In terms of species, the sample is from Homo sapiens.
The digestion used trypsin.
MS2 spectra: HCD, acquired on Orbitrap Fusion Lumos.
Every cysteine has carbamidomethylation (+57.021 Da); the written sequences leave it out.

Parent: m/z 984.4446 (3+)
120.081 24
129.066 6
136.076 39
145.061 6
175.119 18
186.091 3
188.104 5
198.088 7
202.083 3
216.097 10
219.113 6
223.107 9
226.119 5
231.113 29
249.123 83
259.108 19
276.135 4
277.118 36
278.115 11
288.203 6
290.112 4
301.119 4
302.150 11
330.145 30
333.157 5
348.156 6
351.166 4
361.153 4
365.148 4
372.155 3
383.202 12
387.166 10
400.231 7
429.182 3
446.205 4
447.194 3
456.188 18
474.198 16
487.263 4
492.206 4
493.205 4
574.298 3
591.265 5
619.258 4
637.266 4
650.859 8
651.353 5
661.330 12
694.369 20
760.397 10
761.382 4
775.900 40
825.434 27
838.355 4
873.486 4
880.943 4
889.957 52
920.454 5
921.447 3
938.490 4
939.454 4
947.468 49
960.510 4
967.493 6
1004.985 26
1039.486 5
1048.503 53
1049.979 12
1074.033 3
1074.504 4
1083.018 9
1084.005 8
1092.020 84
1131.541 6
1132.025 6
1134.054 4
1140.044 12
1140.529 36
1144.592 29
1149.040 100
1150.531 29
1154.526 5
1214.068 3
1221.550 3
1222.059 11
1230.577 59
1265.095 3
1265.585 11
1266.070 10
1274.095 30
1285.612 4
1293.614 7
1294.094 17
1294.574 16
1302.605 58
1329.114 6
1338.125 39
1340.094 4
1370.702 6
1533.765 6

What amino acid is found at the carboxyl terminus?
Arginine, R.

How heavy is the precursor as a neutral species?
2950.312 Da = 3 × (m/z − 1.00728).

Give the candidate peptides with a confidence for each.
EFAGSYNSSDDEVYSRPSSLVSSSPQR, near certain

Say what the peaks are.
ion	m/z
imm. F	120.08
int AG	129.07
imm. Y	136.08
int GS	145.06
y1+	175.12
int AGS-H2O	198.09
int NS	202.08
int AGS	216.10
int FA	219.11
int PQ	226.12
a2+	249.12
b2-H2O+	259.11
int FAG	276.14
b2+	277.12
int YN	278.12
b3-H2O+	330.15
b3+	348.16
int SYN	365.15
y3-NH3+	383.20
b4-H2O+	387.17
y3+	400.23
b5-H2O+	474.20
y4+	487.26
b5+	492.21
y5+	574.30
b6-H2O+	637.27
y12++	650.86
y6+	661.33
y13++	694.37
y7+	760.40
y14++	775.90
y15++	825.43
y8+	873.49
y16-H2O++	880.94
y16++	889.96
y17++	947.47
y9+	960.51
y18++	1004.99
y19-H2O++	1039.49
y19++	1048.50
y20-H2O++	1083.02
y20++	1092.02
y21-H2O++	1140.04
y21-NH3++	1140.53
y11+	1144.59
y21++	1149.04
y22-H2O++	1221.55
y22-NH3++	1222.06
y22++	1230.58
y23-H2O++	1265.10
y23-NH3++	1265.59
y23++	1274.10
y24-H2O++	1293.61
y24-NH3++	1294.09
y24++	1302.61
y25-H2O++	1329.11
y25++	1338.13
y13-NH3+	1370.70
y14-NH3+	1533.77